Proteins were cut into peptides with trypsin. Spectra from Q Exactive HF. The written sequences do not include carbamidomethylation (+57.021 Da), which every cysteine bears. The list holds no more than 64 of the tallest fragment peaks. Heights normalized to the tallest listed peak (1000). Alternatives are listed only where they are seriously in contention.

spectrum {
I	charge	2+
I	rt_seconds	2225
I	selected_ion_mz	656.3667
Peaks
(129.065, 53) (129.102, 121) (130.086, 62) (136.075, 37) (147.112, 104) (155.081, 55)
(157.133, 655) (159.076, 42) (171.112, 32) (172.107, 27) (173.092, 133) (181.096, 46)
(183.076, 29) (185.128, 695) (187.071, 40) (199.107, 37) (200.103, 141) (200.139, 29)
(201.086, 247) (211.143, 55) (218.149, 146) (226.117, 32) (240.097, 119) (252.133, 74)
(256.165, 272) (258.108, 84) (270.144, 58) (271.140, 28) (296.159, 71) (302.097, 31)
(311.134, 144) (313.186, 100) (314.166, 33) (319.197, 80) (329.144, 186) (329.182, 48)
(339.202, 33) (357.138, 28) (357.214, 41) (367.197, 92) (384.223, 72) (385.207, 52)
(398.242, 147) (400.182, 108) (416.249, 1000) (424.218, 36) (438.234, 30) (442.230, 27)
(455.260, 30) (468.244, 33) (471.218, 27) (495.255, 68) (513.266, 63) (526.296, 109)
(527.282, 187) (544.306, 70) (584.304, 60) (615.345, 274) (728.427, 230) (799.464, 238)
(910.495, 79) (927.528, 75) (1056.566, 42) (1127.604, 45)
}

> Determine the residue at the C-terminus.
It is lysine (K).

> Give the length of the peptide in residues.
13 amino acid residues.

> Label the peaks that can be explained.
m/z 147.112: y1
m/z 218.149: y2
m/z 319.197: y3
m/z 416.249: y4
m/z 544.306: y5
m/z 615.345: y6
m/z 728.427: y7
m/z 799.464: y8
m/z 927.528: y9
m/z 1056.566: y10
m/z 1127.604: y11
m/z 185.128: b2
m/z 256.165: b3
m/z 385.207: b4
m/z 513.266: b5
m/z 584.304: b6
m/z 129.102: y1-H2O
m/z 130.086: y1-NH3
m/z 200.139: y2-H2O
m/z 398.242: y4-H2O
m/z 526.296: y5-H2O
m/z 527.282: y5-NH3
m/z 910.495: y9-NH3
m/z 455.260: y9-H2O^2
m/z 367.197: b4-H2O
m/z 495.255: b5-H2O
m/z 157.133: a2
m/z 357.214: a4
m/z 155.081: int(TA-H2O)
m/z 171.112: int(PT-CO)
m/z 172.107: int(QA-CO)
m/z 173.092: int(TA)
m/z 181.096: int(PT-H2O)
m/z 183.076: int(AE-H2O)
m/z 199.107: int(PT)
m/z 200.103: int(QA)
m/z 201.086: int(AE)
m/z 226.117: int(QP)
m/z 240.097: int(EQ-H2O)
m/z 252.133: int(PTA-H2O)
m/z 258.108: int(EQ)
m/z 270.144: int(PTA)
m/z 311.134: int(AEQ-H2O)
m/z 313.186: int(QAL)
m/z 329.144: int(AEQ)
m/z 384.223: int(QALA)
m/z 400.182: int(AEQA)
m/z 442.230: int(LAEQ)

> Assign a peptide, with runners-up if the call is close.
ALAEQALAQPTAK (secure, 99%)

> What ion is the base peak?
You are looking at y4 at m/z 416.249, which corresponds to the last 4 residues (PTAK), charge 1+.

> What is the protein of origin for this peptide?
Phosphoenolpyruvate-protein phosphotransferase (ptsI, B4EZR7, Proteus mirabilis), residues 547 to 559.